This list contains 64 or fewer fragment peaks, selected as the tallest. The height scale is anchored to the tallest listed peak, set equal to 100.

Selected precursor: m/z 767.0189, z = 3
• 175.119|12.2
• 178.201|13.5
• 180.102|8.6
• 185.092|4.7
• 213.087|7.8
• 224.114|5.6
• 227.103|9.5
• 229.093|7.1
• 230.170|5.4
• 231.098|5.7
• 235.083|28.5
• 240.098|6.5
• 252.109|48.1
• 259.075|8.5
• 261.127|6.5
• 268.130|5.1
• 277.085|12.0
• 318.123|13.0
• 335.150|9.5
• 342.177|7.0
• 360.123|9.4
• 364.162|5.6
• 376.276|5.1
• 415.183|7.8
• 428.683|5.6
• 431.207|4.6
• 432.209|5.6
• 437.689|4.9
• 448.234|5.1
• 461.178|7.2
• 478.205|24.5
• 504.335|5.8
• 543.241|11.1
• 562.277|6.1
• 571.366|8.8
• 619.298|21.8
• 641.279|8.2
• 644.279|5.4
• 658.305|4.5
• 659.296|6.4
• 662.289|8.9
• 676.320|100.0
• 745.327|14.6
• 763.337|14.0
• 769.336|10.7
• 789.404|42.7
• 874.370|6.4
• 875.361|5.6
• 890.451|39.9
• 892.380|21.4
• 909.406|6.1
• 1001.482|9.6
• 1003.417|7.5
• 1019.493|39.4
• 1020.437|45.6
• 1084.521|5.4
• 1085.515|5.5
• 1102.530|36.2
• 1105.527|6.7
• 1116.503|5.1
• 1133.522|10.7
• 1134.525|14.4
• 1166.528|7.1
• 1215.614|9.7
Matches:
- NHPEPSTEQIM[Oxidation]ETLGGNLC[Carbamidomethyl]R (prob. 0.99)
Mods: oxidation on M11 and carbamidomethylation on C19 | Monoisotopic mass: 2298.0369 Da | Share of listed intensity explained: 87% | Protein: Aldehyde oxidase 3 (Aox3, G3X982)
Fragment annotation:
mz,ion
175.119,y1+
185.092,internal PS
213.087,internal TE-H2O
224.114,a2+
227.103,internal PE
229.093,internal GGN
231.098,internal TE
235.083,b2-NH3+
252.109,b2+
259.075,internal M[Oxidation]E-H2O
261.127,internal IM[Oxidation]
277.085,internal M[Oxidation]E
318.123,y2-NH3+
335.150,y2+
342.177,internal LGGN
364.162,internal HPE
415.183,internal EPST
431.207,y3-NH3+
437.689,b8-H2O++
448.234,y3+
461.178,b4-NH3+
478.205,b4+
543.241,internal PSTEQ
562.277,y4+
619.298,y5+
641.279,internal PEPSTE
644.279,b6-H2O+
659.296,y6-NH3+
662.289,b6+
676.320,y6+
745.327,b7-H2O+
763.337,b7+
789.404,y7+
874.370,b8-H2O+
875.361,b8-NH3+
890.451,y8+
892.380,b8+
1001.482,y9-H2O+
1003.417,b9-NH3+
1019.493,y9+
1020.437,b9+
1102.530,y10-CH4SO+
1105.527,a10+
1116.503,b10-NH3+
1133.522,b10+
1134.525,b10+ 13C
1166.528,y10+
1215.614,y11-CH4SO+

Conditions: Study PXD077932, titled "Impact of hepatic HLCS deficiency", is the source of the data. The sample was sourced from Mus musculus. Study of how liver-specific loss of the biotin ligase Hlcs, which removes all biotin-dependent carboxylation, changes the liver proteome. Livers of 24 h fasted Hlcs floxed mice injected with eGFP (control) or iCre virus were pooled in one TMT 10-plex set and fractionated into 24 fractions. Experimental condition: run type: fraction series; material: liver; genotype: Hlcs floxed; time: 24 h fasted; tmt mix: eGFP-injected control and iCre-injected Hlcs liver knockout; fraction: 6. Proteolysis: trypsin. The peptide ions were fragmented by HCD; the mass spectrometer was Orbitrap Fusion Lumos.